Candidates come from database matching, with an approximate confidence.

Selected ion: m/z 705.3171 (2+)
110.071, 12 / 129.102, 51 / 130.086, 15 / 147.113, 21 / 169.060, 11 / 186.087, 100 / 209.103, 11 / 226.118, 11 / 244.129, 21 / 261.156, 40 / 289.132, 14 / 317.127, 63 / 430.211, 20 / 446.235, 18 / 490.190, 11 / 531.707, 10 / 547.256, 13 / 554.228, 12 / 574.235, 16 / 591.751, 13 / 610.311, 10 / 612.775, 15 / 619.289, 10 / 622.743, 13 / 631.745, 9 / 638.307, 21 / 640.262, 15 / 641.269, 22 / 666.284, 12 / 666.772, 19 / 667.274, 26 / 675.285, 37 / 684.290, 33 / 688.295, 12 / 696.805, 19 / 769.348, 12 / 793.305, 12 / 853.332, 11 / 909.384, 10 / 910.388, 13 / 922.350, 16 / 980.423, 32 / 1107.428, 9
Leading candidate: ANMLAHMETQNK and a sodium ion in place of a proton (+21.982 Da), position not fixed by the fragments
Match confidence: 0.90
Other candidates: n/a
Annotation: {"147.113": "y1", "261.156": "y2", "909.384": "y7", "980.423": "y8", "547.256": "y9++", "612.775": "y10++", "186.087": "b2", "317.127": "b3", "430.211": "b4", "638.307": "b6", "769.348": "b7", "129.102": "y1-H2O", "130.086": "y1-NH3", "244.129": "y2-NH3", "169.060": "b2-NH3", "289.132": "a3", "610.311": "a6", "696.805": "parent-NH3++", "209.103": "int(AH)", "110.071": "immonium H"}

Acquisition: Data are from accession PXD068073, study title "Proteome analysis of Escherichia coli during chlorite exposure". Species sampled: Escherichia coli. Digestion enzyme: trypsin. What were the spectra measured on? Orbitrap Astral.